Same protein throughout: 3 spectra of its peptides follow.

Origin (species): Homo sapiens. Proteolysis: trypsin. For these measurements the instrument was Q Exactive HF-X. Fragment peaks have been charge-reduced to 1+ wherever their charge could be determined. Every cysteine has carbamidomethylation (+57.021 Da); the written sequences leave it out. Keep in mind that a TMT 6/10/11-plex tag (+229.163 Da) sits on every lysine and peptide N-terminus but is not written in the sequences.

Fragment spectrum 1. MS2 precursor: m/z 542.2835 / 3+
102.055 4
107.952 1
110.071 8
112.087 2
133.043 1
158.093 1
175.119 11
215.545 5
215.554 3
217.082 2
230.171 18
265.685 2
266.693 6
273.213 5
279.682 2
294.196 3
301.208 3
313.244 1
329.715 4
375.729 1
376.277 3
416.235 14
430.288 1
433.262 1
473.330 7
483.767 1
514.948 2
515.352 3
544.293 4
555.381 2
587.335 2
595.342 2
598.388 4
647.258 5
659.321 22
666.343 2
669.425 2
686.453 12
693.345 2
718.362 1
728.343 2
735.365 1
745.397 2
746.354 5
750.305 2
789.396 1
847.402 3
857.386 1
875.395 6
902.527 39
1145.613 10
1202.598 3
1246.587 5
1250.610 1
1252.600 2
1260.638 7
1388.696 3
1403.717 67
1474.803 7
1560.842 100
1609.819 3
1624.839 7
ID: ADQDSEAM[+15.9949]KR
Conf.: almost certain, 99%
Fragment matches: 102.06 is immonium E; 112.09 is immonium R-NH3; 158.09 is y1-NH3; 175.12 is y1; 230.17 is tag ion; 266.69 is y2 2+; 273.21 is a1; 301.21 is b1; 375.73 is y4 2+; 416.24 is b2; 483.77 is y6 2+; 515.35 is y2-NH3; 544.29 is b3; 659.32 is b4; 686.45 is y4-CH4SO; 718.36 is a5; 728.34 is b5-H2O; 746.35 is b5; 847.40 is a6; 857.39 is b6-H2O; 875.40 is b6; 902.53 is y6-CH4SO; 1145.61 is y8-CH4SO; 1260.64 is y9-CH4SO; 1624.84 is parent

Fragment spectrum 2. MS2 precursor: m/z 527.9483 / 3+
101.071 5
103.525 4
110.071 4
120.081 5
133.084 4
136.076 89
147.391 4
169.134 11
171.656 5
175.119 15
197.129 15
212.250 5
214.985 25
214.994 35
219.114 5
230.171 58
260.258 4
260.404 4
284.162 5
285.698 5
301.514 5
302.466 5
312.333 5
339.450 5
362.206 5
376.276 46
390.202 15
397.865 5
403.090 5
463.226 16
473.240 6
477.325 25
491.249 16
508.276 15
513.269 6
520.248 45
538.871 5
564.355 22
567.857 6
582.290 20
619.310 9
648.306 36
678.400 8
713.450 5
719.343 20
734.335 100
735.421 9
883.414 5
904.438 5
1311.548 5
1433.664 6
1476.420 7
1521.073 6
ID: CTQDLGNSTK
Conf.: almost certain, 99%
Fragment matches: 101.07 is immonium Q; 230.17 is tag ion; 362.21 is a1; 376.28 is y1; 390.20 is b1; 473.24 is b2-H2O; 477.33 is y2; 491.25 is b2; 564.36 is y3; 619.31 is b3; 678.40 is y4; 734.34 is b4; 735.42 is y5; 904.44 is b6

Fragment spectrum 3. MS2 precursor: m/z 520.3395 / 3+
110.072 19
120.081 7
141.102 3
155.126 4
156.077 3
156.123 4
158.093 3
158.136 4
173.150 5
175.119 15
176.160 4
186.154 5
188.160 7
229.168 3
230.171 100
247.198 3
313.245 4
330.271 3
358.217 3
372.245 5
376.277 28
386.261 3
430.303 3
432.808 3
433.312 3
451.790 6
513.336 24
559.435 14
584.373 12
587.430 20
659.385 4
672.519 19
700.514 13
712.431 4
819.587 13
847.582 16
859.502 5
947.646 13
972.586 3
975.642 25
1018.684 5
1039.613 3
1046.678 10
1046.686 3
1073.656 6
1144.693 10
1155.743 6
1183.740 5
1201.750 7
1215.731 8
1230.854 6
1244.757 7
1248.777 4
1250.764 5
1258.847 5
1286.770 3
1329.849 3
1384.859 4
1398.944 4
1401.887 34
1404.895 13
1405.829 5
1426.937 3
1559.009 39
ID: KIFQAHK
Conf.: almost certain, 99%
Fragment matches: 110.07 is immonium H; 120.08 is immonium F; 230.17 is tag ion; 376.28 is y1; 513.34 is y2; 559.44 is a1; 584.37 is y3; 587.43 is b1; 672.52 is a2; 700.51 is b2; 712.43 is y4; 819.59 is a3; 847.58 is b3; 859.50 is y5; 947.65 is a4; 972.59 is y6; 975.64 is b4; 1018.68 is a5; 1046.68 is b5; 1155.74 is a6; 1183.74 is b6; 1559.01 is parent

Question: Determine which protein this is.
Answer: Talin-1 (TLN1, Q9Y490).